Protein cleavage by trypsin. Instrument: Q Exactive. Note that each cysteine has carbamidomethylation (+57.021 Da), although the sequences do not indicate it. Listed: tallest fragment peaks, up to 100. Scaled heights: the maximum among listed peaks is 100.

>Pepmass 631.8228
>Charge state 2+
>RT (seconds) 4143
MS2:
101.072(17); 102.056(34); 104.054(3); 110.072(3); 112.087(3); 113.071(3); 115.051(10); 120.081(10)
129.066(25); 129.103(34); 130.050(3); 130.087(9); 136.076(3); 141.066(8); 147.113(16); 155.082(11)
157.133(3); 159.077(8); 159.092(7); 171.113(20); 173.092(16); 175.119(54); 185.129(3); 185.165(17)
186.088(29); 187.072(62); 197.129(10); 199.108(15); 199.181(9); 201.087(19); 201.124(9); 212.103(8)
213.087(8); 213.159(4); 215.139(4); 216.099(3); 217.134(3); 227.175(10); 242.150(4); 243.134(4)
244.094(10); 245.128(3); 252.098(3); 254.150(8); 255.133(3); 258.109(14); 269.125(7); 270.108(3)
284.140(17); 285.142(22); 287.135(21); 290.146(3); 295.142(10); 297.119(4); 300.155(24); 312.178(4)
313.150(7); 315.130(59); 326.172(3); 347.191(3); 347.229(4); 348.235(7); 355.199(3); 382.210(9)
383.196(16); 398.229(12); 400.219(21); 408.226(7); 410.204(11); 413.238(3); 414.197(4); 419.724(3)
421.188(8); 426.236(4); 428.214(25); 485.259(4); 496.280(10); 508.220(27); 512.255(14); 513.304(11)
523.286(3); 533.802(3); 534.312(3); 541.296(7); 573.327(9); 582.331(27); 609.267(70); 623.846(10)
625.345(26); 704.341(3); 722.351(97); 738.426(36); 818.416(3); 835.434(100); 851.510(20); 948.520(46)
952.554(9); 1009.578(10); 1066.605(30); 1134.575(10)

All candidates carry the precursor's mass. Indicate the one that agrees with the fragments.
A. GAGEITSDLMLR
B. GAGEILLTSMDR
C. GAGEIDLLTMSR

B
Matching the b and y ions to the spectrum gives 8 for A, 14 for B and 8 for C.

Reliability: 0.99
Interpreted peaks: 175.119 -> y1, 290.146 -> y2, 421.188 -> y3, 508.220 -> y4, 609.267 -> y5, 722.351 -> y6, 835.434 -> y7, 948.520 -> y8, 1134.575 -> y10, 129.066 -> b2, 186.088 -> b3, 315.130 -> b4, 428.214 -> b5, 541.296 -> b6, 704.341 -> y6-H2O, 818.416 -> y7-NH3, 297.119 -> b4-H2O, 410.204 -> b5-H2O, 523.286 -> b6-H2O, 101.072 -> a2, 287.135 -> a4, 400.219 -> a5, 513.304 -> a6, 159.077 -> internal GE-CO, 187.072 -> internal GE, 197.129 -> internal LT-H2O, 199.181 -> internal IL-CO, 215.139 -> internal LT, 227.175 -> internal IL, 243.134 -> internal EI, 258.109 -> internal AGE, 300.155 -> internal GEI, 413.238 -> internal GEIL, 102.056 -> immonium E, 104.054 -> immonium M, 112.087 -> immonium R-NH3